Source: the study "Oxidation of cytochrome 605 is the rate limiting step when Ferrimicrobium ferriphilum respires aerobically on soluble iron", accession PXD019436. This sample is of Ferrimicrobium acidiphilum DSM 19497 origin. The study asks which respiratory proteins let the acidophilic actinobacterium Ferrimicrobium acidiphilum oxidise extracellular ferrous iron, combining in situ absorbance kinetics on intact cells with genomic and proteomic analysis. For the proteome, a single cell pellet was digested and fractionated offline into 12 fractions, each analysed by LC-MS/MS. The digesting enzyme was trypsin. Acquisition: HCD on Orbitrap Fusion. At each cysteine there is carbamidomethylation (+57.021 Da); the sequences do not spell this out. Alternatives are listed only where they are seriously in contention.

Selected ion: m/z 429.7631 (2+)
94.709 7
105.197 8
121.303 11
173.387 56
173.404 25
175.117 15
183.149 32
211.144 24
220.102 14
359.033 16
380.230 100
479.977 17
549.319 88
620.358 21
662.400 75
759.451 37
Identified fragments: 175.117: y1, 549.319: y4, 662.400: y5, 759.451: y6, 380.230: y6++, 183.149: PI-CO internal, 211.144: PI internal
Top candidate: VPIQVFR, 98%
Precursor error: -0.8 ppm
Backbone bonds with an ion: 4 of 6
Protein: Uncharacterized protein (FEAC_14150, A0A0D8FV12)
Protein's organism: Ferrimicrobium acidiphilum
Residues the ladder does not order: Q4-F6